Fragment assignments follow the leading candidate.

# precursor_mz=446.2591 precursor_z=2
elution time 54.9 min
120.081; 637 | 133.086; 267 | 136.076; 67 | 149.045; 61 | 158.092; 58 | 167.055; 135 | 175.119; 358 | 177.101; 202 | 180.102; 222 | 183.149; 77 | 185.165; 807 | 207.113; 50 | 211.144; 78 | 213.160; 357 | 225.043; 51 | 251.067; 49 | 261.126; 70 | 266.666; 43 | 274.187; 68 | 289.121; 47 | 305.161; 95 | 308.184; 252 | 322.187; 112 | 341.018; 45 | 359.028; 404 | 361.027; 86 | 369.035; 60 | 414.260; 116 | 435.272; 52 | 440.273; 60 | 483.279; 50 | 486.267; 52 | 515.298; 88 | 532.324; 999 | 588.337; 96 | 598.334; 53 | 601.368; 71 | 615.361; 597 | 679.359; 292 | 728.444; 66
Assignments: y1 +R 175.12, y2 +F 322.19, y3 +L 435.27, y4 +P 532.32, y4++ 266.67, y5 +M(ox) 679.36, b2 +VI 213.16, y1-NH3 158.09, y2-NH3 305.16, y4-NH3 515.30, y5-CH4SO 615.36, y6-CH4SO 728.44, a2 185.17, precursor-CH4SO++ 414.26, internal-PL-CO 183.15, internal-PL 211.14, internal-IM(ox) 261.13, imm. F 120.08
Interpretation: VIM(ox)PLFR
Certainty: almost certain
Modifications: oxidation on M3
Monoisotopic mass: 890.5048 Da
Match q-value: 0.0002
Organism: Salpingoeca rosetta
Neutral mass: 890.504 Da
Stretches of unproven order: V1-I2

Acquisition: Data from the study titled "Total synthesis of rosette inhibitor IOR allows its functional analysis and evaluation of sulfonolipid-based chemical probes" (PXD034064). Cleavage enzyme: trypsin.